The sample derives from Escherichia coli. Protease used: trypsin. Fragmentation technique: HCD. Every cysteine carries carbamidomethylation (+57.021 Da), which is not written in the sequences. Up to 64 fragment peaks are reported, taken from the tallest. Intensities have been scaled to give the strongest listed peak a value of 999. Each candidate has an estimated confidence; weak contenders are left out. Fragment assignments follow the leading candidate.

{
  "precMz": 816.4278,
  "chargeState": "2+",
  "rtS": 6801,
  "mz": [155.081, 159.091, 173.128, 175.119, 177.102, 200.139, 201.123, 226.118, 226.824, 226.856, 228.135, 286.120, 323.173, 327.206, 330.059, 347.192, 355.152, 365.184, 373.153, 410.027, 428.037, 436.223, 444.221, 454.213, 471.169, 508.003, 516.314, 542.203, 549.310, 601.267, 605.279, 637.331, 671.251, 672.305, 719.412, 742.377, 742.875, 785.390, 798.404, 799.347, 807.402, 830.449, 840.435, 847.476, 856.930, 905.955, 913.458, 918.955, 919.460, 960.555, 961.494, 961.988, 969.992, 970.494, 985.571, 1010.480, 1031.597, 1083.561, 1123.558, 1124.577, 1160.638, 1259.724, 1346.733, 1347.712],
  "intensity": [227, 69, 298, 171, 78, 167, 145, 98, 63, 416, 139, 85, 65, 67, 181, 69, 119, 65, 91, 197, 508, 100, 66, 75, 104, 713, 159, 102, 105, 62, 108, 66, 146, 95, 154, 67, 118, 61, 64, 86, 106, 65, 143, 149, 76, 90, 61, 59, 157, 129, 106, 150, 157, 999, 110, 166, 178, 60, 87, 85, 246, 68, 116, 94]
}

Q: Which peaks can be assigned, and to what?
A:
y3	365.184
y4	436.223
y5	549.310
y7	719.412
y8	847.476
y9	960.555
y10	1031.597
y11	1160.638
y12	1259.724
y13	1346.733
b2	155.081
b3	286.120
b4	373.153
b6	601.267
b7	672.305
b8	785.390
b9	913.458
b11	1083.561
y8-NH3	830.449
b5-H2O	454.213

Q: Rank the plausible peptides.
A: PGMSVEAIQGIIASMK
Probability: 99%

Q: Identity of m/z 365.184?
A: m/z 365.184 = y3; the last 3 residues (SMK), charge 1+.